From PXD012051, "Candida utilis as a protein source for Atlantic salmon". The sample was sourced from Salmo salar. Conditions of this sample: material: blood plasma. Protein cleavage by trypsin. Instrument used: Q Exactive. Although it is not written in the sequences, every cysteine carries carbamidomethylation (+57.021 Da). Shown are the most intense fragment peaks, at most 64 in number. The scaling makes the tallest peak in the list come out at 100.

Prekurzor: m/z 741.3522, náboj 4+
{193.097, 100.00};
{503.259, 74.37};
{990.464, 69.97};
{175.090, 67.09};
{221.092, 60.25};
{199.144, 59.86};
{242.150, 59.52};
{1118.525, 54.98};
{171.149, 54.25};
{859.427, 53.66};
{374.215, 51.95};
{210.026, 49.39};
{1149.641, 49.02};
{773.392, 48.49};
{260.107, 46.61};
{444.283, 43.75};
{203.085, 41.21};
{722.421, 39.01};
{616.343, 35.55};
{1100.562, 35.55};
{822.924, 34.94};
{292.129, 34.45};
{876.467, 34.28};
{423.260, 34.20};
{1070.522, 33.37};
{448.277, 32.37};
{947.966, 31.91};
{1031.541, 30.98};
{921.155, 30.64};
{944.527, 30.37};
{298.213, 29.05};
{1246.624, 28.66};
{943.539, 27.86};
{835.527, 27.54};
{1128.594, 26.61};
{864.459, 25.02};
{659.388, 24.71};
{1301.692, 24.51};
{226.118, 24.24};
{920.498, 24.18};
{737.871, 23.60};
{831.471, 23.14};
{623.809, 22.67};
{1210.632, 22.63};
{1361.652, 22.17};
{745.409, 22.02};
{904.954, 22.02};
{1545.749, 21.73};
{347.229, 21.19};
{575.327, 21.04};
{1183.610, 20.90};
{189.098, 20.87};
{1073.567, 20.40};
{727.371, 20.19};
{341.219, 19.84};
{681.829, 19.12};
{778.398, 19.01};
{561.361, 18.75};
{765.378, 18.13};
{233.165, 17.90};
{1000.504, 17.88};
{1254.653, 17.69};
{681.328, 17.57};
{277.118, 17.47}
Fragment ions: y_3 at 374.215; y_4 at 503.259; y_5 at 616.343; y_7 at 859.427; y_8 at 990.464; y_9 at 1118.525; y_10 at 1246.624; y_10²⁺ at 623.809; y_11 at 1361.652; y_11²⁺ at 681.328; y_12²⁺ at 737.871; y_13²⁺ at 773.392; y_14²⁺ at 822.924; y_16²⁺ at 947.966; b_2 at 221.092; b_3 at 292.129; y_6-NH3 at 727.371; b_2-H2O at 203.085; a_2 at 193.097; y_11²⁺ iso1 at 681.829
Call: GYAEFSVDQASYVALDKQMDQLEAQR, probability 99%
PTMs: none
Elemental formula: C128H196N34O45S
Monoisotopic mass: 2961.3815 Da
Error: -0.6 ppm
Intensity explained: 39%
Backbone bonds with an ion: 14 of 25
Organism: Salmo salar
Probably mixed in: VVIQLFGYTQEANVHVYLK [z=3] - b_2 at 199.144; y_3 at 423.260; y_5 at 659.388; y_8 at 943.539; y_11 at 1301.692